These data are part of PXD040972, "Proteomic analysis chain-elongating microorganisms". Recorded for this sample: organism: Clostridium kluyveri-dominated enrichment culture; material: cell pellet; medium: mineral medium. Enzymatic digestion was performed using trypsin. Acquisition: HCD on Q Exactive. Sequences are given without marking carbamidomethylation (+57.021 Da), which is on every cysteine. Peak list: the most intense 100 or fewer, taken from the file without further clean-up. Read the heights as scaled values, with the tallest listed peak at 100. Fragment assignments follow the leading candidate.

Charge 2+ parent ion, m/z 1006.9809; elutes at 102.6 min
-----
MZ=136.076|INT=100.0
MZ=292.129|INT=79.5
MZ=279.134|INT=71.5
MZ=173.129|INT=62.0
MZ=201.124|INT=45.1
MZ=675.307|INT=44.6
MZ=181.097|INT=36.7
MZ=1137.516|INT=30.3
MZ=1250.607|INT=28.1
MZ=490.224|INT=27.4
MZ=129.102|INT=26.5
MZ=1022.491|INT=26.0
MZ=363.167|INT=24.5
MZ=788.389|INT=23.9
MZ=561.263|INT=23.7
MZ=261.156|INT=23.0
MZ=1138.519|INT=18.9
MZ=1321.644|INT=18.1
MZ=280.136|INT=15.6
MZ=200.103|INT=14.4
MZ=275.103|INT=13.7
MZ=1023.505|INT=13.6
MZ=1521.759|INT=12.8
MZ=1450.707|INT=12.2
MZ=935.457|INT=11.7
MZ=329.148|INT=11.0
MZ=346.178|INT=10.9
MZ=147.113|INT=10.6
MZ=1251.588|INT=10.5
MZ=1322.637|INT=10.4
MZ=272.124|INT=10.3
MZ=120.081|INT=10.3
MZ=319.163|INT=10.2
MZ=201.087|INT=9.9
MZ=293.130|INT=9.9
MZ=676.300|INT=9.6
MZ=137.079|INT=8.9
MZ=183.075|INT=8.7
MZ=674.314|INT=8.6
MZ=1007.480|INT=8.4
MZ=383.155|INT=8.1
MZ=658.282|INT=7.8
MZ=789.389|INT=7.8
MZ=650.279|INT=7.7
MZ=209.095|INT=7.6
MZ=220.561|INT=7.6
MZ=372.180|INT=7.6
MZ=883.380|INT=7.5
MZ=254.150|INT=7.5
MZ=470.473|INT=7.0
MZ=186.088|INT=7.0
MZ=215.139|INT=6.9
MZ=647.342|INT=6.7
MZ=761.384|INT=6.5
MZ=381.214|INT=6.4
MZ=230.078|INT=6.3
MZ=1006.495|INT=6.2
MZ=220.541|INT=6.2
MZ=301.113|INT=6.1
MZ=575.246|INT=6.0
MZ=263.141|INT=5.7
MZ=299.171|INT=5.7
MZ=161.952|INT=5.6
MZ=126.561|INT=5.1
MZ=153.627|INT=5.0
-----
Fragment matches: 147.113 y1+ +K, 261.156 y2+ +N, 490.224 y4+ +ND, 561.263 y5+ +A, 675.307 y6+ +N, 788.389 y7+ +L, 935.457 y8+ +F, 1022.491 y9+ +S, 1137.516 y10+ +D, 1250.607 y11+ +L, 1321.644 y12+ +A, 201.124 b2+ +TV, 129.102 y1-H2O+, 658.282 y6-NH3+, 346.178 b3-H2O+, 674.314 b6-H2O+, 173.129 a2+, 183.075 internal AE-H2O, 186.088 internal NA, 200.103 internal QA, 201.087 internal AE, 230.078 internal ND, 263.141 internal VY, 272.124 internal AEA, 292.129 internal YQ, 299.171 internal LNA, 301.113 internal AND, 329.148 internal QAE, 363.167 internal YQA, 120.081 imm F, 136.076 imm Y, 137.079 imm Y 13C, 293.130 internal YQ 13C, 789.389 y7+ 13C, 1138.519 y10+ 13C, 1322.637 y12+ 13C
Proposed peptide: TVYQAEALDSFLNANDNK (high, 99%)
Chemical formula: C87H133N23O32; Precursor mass error: -0.7 ppm; Intensity explained: 70%; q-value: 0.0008